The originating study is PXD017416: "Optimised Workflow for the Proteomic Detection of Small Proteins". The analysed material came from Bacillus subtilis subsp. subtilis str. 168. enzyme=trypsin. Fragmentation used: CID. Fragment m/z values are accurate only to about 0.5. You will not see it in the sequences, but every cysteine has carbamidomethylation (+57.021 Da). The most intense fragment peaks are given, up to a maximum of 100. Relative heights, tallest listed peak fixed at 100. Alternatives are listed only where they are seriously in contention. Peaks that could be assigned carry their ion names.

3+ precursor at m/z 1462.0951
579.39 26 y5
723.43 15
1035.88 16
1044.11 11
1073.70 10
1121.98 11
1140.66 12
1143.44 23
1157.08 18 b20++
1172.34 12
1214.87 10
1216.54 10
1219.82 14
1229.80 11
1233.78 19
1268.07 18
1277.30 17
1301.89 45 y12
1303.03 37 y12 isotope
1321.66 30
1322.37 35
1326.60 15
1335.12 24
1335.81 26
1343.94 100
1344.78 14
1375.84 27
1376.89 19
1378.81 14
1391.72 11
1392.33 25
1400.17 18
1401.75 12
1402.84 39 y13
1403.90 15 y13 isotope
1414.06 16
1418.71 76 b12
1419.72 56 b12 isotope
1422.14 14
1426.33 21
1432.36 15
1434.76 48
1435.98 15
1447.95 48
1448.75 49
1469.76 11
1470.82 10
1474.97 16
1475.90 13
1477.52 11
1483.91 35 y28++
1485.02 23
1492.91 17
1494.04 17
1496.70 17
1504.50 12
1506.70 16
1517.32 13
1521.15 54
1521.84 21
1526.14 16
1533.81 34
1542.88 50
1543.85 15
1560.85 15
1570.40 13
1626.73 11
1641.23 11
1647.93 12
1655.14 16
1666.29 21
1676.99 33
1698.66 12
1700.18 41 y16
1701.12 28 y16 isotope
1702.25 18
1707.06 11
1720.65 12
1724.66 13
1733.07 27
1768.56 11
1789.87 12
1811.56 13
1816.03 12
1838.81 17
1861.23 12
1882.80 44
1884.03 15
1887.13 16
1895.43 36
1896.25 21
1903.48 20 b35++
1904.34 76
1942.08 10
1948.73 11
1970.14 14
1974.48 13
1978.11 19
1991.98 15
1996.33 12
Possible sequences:
#1 [Carbamyl]-NTPMLEAFREADNVLRQGVQGISDLIATPGLINLDFADVK: speculative
Observed mass: 4383.263 Da